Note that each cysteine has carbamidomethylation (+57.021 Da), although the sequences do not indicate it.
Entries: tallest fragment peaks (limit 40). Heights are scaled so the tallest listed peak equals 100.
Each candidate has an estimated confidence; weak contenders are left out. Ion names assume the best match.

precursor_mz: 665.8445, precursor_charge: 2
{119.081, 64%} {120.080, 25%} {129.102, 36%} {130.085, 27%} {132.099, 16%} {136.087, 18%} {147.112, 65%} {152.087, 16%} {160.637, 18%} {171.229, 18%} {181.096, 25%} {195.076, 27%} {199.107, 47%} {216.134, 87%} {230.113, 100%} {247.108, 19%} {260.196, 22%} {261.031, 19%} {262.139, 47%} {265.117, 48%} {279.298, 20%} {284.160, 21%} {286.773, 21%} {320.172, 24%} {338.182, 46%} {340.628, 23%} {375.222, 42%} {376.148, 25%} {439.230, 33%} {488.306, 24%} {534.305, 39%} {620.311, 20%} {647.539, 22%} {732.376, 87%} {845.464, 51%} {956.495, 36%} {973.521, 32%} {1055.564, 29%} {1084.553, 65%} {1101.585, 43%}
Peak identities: y1 147.11; y2 262.14; y3 375.22; y4 488.31; y6 732.38; y7 845.46; y8 973.52; y9 1101.59; b2 230.11; y1-H2O 129.10; y1-NH3 130.09; y8-NH3 956.50; y9-NH3 1084.55
Possible sequences:
1. TQQQIDEILDK: high, 99%
Mods: none | Formula: C56H95N15O22 | Calculated monoisotopic mass: 1329.6776 Da | Error: -2.4 ppm | Matched intensity: 45% | Bonds covered: 8 of 10 | Species: Flavobacterium johnsoniae | Neutral mass: 1329.674 Da | Residues the ladder does not order: T1-Q2, D6-E7

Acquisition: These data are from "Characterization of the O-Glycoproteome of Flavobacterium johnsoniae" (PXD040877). The sample under study is from Flavobacterium johnsoniae UW101. Sample details: strain: UW101; extract: SDS-PAGE gel bands, trypsin digest. The digesting enzyme was trypsin. Which instrument? Orbitrap Fusion Lumos.